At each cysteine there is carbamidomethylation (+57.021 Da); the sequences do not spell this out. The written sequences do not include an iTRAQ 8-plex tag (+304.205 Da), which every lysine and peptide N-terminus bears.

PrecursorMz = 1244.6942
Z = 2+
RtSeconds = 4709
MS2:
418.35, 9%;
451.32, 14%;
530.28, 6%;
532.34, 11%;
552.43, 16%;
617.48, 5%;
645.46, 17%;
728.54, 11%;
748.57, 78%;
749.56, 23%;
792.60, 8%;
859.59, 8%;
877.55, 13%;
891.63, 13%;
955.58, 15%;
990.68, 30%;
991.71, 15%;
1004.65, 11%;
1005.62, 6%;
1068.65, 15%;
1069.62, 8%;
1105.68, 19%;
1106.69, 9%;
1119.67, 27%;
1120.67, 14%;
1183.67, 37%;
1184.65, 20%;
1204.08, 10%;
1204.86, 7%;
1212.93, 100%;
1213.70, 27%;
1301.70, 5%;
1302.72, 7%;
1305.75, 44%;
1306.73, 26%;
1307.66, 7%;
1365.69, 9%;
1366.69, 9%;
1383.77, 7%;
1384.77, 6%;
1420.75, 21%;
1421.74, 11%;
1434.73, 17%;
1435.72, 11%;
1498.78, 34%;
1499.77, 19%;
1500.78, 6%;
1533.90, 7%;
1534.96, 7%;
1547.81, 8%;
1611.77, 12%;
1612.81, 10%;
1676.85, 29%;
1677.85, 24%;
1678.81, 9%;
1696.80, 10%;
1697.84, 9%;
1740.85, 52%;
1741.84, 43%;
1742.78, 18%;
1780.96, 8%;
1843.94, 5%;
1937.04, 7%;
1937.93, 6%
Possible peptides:
1) LNLM(+15.99)YIDSIDLEPVTK (secure)
Mods: oxidation on M4
Chemical formula: C98[13C]14H186N24[15N]2O34S
Calculated mass: 2487.3756 Da
Intensity explained: 64%
Backbone bonds with an ion: 13 of 15
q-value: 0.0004
Protein match: CTP synthase 2 (Ctps2, Q5U2N0)
Measured neutral mass: 2487.374 Da
Marked peaks: 418.35 b1; 451.32 y1; 532.34 b2; 552.43 y2; 617.48 a3; 645.46 b3; 748.57 y4; 749.56 y4 iso1; 792.60 b4; 859.59 y5-H2O; 877.55 y5; 955.58 b5; 990.68 y6; 991.71 y6 iso1; 1068.65 b6; 1069.62 b6 iso1; 1105.68 y7; 1106.69 y7 iso1; 1183.67 b7; 1184.65 b7 iso1; 1305.75 y9; 1306.73 y9 iso1; 1365.69 b9-H2O; 1366.69 b9-H2O iso1; 1383.77 b9; 1384.77 b9 iso1; 1420.75 y10; 1421.74 y10 iso1; 1498.78 b10; 1499.77 b10 iso1; 1533.90 y11; 1534.96 y11 iso1; 1611.77 b11; 1612.81 b11 iso1; 1740.85 b12; 1741.84 b12 iso1; 1843.94 y13; 1937.04 b14; 1937.93 b14 iso1

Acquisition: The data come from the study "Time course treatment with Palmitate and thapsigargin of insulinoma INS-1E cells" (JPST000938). Source organism: Rattus rattus. The sample: material: INS-1E insulinoma cells; strain: INS-1E. Digestion: trypsin. The peptide ions were fragmented by CID; the mass spectrometer was LTQ Orbitrap Velos. Fragments were measured at unit resolution, so match them within 0.5 m/z.